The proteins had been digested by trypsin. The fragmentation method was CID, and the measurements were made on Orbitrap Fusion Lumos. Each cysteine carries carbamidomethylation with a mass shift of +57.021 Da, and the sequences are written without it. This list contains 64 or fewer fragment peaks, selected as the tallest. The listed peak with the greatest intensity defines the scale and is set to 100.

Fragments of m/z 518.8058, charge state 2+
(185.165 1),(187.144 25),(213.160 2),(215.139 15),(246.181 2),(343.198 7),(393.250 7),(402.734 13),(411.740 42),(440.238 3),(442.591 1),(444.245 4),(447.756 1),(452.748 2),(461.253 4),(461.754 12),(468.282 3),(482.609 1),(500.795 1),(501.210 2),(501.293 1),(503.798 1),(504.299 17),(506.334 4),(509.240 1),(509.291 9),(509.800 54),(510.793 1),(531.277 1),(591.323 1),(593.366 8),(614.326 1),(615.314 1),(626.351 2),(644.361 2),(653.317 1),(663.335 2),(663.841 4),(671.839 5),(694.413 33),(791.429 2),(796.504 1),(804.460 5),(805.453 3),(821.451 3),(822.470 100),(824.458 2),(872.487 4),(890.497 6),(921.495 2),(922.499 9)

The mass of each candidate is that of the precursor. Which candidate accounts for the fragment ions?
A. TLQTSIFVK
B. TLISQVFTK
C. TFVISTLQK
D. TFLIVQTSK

A - TLQTSIFVK.

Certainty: 99%
Annotated peaks: 187.144 (a2), 215.139 (b2), 246.181 (y2), 343.198 (b3), 393.250 (y3), 402.734 (y7-H2O²⁺), 411.740 (y7²⁺), 444.245 (b4), 468.282 (y8²⁺), 506.334 (y4), 509.800 (p-H2O²⁺), 531.277 (b5), 593.366 (y5), 626.351 (b6-H2O), 644.361 (b6), 694.413 (y6), 791.429 (b7), 804.460 (y7-H2O), 822.470 (y7), 872.487 (b8-H2O), 890.497 (b8)